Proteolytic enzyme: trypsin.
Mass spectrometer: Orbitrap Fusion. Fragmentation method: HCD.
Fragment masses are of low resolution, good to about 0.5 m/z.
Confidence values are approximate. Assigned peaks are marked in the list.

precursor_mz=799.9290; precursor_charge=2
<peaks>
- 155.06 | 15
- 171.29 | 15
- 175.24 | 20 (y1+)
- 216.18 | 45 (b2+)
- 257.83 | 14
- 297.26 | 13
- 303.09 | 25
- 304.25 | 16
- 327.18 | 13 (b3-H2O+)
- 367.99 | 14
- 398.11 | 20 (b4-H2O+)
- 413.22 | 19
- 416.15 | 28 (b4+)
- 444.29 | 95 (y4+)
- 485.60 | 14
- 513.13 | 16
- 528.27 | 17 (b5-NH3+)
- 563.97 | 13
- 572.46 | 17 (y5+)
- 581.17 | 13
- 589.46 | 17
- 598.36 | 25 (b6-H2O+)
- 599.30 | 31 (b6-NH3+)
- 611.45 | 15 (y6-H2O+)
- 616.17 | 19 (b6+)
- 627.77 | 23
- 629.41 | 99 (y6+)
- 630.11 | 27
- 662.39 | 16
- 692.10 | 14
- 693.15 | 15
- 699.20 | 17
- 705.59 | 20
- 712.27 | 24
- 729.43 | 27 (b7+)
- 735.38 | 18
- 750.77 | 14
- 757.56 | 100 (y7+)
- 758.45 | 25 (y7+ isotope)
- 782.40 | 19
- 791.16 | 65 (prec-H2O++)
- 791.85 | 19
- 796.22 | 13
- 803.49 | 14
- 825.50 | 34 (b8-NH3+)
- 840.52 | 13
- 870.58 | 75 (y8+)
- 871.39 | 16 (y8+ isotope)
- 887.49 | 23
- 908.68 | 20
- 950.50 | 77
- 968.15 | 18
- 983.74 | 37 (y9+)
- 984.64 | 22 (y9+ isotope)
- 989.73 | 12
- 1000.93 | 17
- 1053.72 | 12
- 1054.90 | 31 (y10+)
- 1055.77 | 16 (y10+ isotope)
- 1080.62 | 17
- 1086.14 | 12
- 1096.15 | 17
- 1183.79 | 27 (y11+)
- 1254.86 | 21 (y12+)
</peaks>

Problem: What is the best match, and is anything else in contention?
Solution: NTEAEALLQGKPATR, 99%

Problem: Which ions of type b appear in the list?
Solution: b2, b4, b6 and b7.

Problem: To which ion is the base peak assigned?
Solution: At m/z 757.56 the ion is y7+, which denotes the last 7 residues (QGKPATR), charge 1+.

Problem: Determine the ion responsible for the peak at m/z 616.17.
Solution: The signal at m/z 616.17 corresponds to b6+, namely the first 6 residues (NTEAEA), charge 1+.

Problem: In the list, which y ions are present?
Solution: y1, y4, y5, y6, y7, y8, y9, y10, y11 and y12.